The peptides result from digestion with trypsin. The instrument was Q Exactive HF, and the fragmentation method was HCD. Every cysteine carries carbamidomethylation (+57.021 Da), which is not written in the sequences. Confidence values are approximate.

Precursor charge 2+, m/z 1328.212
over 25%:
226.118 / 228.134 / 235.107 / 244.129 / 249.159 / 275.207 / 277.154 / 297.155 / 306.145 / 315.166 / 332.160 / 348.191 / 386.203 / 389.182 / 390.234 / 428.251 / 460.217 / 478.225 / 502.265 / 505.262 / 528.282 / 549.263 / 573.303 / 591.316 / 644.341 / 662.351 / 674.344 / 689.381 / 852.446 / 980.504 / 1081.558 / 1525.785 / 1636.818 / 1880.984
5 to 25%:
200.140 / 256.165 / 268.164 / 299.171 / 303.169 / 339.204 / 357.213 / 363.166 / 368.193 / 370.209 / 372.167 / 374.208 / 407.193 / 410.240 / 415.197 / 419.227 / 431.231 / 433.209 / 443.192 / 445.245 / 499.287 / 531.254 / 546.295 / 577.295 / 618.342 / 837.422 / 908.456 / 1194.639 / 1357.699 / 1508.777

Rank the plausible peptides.
IYAATAAINIQPAYLTGAYAIDDKK, firm, 99%

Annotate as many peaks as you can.
275.207 y2; 390.234 y3; 505.262 y4; 618.342 y5; 689.381 y6; 852.446 y7; 980.504 y9; 1081.558 y10; 1194.639 y11; 1357.699 y12; 1525.785 y14; 1880.984 y17; 277.154 b2; 348.191 b3; 419.227 b4; 591.316 b6; 662.351 b7; 1508.777 y14-NH3; 1636.818 y15-NH3; 502.265 b5-H2O; 573.303 b6-H2O; 644.341 b7-H2O; 249.159 a2; 200.140 int(IN-CO); 226.118 int(QP); 228.134 int(IN); 235.107 int(YA); 244.129 int(DK); 256.165 int(AAI); 297.155 int(QPA); 299.171 int(AIN); 306.145 int(YAA); 315.166 int(AATA); 332.160 int(PAY); 339.204 int(IQP); 357.213 int(TAAI); 363.166 int(GAYA); 370.209 int(AAIN); 407.193 int(YAAT); 410.240 int(IQPA); 445.245 int(PAYL); 460.217 int(QPAY); 546.295 int(PAYLT)

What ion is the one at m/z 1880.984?
Peak m/z 1880.984 -> y17: the last 17 residues (NIQPAYLTGAYAIDDKK), charge 1+.

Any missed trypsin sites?
1, namely after K24.

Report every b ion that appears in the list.
b2, b3, b4, b6 and b7.